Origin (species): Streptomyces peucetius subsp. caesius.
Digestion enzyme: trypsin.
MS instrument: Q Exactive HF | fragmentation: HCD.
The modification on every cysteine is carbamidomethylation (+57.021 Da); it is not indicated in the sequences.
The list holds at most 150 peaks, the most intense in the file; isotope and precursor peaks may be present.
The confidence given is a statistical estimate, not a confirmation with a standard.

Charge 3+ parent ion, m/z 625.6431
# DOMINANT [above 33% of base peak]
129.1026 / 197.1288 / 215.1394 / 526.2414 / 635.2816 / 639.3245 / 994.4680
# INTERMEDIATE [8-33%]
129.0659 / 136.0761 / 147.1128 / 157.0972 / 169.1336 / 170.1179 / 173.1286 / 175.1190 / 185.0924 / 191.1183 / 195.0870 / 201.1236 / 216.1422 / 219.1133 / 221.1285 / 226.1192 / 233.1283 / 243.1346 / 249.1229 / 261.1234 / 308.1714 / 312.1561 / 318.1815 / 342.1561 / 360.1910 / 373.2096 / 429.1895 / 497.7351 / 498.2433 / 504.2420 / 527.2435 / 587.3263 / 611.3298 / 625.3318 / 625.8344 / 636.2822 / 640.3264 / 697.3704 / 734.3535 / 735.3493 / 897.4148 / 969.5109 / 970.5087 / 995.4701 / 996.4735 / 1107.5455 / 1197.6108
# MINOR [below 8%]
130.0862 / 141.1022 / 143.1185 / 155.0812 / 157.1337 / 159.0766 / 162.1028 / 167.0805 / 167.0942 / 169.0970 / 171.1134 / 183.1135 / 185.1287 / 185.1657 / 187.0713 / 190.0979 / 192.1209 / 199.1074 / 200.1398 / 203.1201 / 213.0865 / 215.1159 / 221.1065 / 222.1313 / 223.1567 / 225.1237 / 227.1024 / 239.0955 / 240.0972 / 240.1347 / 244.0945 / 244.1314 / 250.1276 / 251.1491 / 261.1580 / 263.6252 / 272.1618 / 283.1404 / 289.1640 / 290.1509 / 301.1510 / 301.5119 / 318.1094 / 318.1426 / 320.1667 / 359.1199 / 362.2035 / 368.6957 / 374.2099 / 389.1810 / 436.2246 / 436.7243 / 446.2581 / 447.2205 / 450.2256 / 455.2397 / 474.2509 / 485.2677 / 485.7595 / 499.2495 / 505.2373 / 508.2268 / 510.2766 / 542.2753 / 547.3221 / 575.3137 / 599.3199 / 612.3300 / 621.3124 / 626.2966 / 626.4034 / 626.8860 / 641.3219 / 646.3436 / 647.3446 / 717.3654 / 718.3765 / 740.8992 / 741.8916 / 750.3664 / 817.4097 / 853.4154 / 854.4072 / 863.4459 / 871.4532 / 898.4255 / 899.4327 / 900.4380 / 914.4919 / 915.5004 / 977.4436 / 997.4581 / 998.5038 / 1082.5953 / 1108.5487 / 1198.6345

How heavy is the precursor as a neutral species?
It comes to 1873.907 Da, via (m/z − 1.00728) × 3.

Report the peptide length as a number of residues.
Number of residues: 17.

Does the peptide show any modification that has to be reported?
No, none.

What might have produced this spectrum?
EIPSFGHLPYVMGEGNK
Confidence in the match: confident, 99%

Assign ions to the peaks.
129.1026 y1-H2O, 130.0862 y1-NH3, 136.0761 imm(Y), 147.1128 y1, 215.1394 a2, 216.1422 a2 13C, 225.1237 b2-H2O, 243.1346 b2, 244.0945 internal GEG, 244.1314 y2-NH3, 261.1580 y2, 301.1510 y3-NH3, 308.1714 internal GHL, 318.1094 internal MGE, 318.1426 y6++, 318.1815 y3, 342.1561 internal FGH, 360.1910 internal PYV, 374.2099 internal LPY, 389.1810 internal PSFG, 429.1895 internal SFGH, 447.2205 y4, 455.2397 internal FGHL, 497.7351 y9++, 504.2420 y5, 526.2414 internal PSFGH, 527.2435 internal PSFGH 13C, 635.2816 y6, 636.2822 y6 13C, 639.3245 internal PSFGHL, 640.3264 internal PSFGHL 13C, 734.3535 y7, 750.3664 b7-H2O, 863.4459 b8-H2O, 897.4148 y8, 898.4255 y8 13C, 977.4436 y9-NH3, 994.4680 y9, 995.4701 y9 13C, 996.4735 y9 13C2, 1107.5455 y10, 1108.5487 y10 13C

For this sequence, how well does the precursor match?
theoretical_mz=625.6417; error=+2.2 ppm.

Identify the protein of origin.
Glutamate--tRNA ligase (gltX, A0ABY6IC94), residues 241 to 257.

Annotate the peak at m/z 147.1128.
m/z 147.1128 represents y1, namely the last residue (K), charge 1+.